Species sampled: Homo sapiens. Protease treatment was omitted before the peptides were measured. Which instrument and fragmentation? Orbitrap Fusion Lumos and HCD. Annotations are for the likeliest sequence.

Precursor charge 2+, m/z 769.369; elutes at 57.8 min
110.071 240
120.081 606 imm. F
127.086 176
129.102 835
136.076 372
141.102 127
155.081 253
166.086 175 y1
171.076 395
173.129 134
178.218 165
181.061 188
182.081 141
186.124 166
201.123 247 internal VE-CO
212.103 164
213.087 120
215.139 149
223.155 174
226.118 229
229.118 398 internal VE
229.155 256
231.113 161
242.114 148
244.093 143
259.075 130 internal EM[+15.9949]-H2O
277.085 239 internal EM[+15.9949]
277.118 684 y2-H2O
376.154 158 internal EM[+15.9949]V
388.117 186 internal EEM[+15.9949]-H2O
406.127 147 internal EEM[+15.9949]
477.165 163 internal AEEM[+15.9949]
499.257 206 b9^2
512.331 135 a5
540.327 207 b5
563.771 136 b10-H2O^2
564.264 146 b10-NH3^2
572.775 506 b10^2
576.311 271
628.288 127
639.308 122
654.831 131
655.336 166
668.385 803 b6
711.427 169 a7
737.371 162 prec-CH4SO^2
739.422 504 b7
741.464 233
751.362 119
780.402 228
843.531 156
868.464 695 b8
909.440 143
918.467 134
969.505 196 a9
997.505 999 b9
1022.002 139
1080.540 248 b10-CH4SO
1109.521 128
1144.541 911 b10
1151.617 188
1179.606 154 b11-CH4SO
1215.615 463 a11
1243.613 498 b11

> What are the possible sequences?
- GLRNVQAEEM[+15.9949]VEF | 99%

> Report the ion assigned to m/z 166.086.
m/z 166.086 represents y1, namely the last residue (F), charge 1+.

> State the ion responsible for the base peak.
mz=997.505; ion=b9; description=the first 9 residues (GLRNVQAEE), charge 1+

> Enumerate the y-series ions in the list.
y1.